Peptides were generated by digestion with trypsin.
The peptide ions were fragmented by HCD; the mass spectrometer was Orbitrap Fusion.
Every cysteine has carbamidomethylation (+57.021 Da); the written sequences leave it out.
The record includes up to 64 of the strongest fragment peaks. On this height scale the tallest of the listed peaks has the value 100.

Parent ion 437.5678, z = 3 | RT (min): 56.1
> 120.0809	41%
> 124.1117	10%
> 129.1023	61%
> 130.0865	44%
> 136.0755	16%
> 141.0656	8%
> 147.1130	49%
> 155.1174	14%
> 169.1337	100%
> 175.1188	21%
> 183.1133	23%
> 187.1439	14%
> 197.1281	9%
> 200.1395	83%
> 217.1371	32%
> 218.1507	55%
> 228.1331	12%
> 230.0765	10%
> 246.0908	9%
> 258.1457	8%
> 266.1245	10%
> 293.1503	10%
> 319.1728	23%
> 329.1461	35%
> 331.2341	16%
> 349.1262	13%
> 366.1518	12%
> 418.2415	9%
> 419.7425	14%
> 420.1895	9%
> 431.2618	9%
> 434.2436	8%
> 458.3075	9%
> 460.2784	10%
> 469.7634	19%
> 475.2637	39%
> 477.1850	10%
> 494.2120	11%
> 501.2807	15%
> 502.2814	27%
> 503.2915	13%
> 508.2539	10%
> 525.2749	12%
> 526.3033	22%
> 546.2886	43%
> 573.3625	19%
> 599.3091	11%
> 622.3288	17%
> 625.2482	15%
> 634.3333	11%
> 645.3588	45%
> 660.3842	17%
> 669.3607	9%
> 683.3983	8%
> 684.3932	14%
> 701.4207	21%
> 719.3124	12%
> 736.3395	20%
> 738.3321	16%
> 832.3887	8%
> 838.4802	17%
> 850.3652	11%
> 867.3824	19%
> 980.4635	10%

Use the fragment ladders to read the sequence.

The precursor ion (m/z 437.5678, charge 3+) has a neutral mass of 1309.682 Da.

The y-ion series, read from the C-terminus, with a start of 19.018 (water plus a proton):
y1 147.1130: +128.0952 = K
y2 218.1507: +71.0377 = A
y3 331.2341: +113.0834 = L/I
y4 460.2784: +129.0443 = E
y5 573.3625: +113.0841 = L/I
y6 701.4207: +128.0582 = Q
y7 838.4802: +137.0595 = H
From the end of the y ladder to the whole peptide (MH+): 472.21 = a gap, not read here

In the b series, reading runs from the N-terminus and begins at a proton (1.007):
b? 738.3321: +737.3248 = a gap, not read here
b? 980.4635: +242.1314 = a gap that fits E + L/I, or K + N (order open)
MH+ minus water minus the last b ion: 312.21 = tentatively R + R

Together the steps give [gap 472.21]HQLELAK, with each open stretch written as its mass. Mass does not tell L from I, so L stands for either.

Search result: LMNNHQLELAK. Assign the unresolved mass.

472.21 = LMNN (calculated 472.210)
Calculated mass 1309.681 Da; observed 1309.682 Da.

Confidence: 99%
Ions assigned:
200.1395	y2-H2O
129.1023	y1-H2O
218.1507	y2
147.1130	y1
130.0865	y1-NH3
217.1371	a2
701.4207	y6
573.3625	y5
838.4802	y7
738.3321	b6
331.2341	y3
684.3932	y6-NH3
419.7425	y7²⁺
525.2749	y9-NH3²⁺
366.1518	internal-NNH
494.2120	internal-NNHQ
599.3091	y10²⁺
460.2784	y4
508.2539	internal-HQLE
980.4635	b8